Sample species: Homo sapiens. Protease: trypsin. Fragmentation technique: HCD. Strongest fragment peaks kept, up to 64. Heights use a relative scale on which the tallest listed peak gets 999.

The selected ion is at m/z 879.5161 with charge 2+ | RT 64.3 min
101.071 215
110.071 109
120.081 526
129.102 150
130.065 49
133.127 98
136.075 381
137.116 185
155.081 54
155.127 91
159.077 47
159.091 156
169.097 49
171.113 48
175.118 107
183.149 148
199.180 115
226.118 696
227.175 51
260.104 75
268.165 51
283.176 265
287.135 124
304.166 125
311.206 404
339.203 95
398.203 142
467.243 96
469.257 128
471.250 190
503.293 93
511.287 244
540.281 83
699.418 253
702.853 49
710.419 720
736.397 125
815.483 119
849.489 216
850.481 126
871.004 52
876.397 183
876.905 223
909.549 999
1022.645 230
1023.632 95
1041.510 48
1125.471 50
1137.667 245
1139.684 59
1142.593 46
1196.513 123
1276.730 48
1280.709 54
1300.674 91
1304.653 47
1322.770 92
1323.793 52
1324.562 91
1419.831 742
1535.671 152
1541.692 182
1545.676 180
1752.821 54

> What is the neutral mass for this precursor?
1757.018 Da [(m/z − 1.00728) × 2].

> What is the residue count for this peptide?
Its length is 17 residues.

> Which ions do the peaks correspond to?
m/z 909.55: y8
m/z 1419.83: y13
m/z 710.42: y13++
m/z 226.12: b3
m/z 311.21: a4
m/z 283.18: int PGK
m/z 699.42: y6
m/z 1137.67: y10
m/z 511.29: int PGKDI
m/z 1022.65: y9
m/z 849.49: b9
m/z 101.07: a2
m/z 398.20: int PGKD
m/z 736.40: b8
m/z 815.48: y15++
m/z 175.12: y1
m/z 339.20: b4
m/z 503.29: y4
m/z 1322.77: y12
m/z 155.08: int GP
m/z 871.00: prec-NH3++
m/z 268.17: int GPL

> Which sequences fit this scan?
  AGPLPGKDIPLPVTVQR (prob. 0.99)

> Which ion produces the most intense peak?
The signal at m/z 909.549 is annotated y8: the last 8 residues (PLPVTVQR), charge 1+.

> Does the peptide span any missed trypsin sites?
1; cleavage was missed after K7.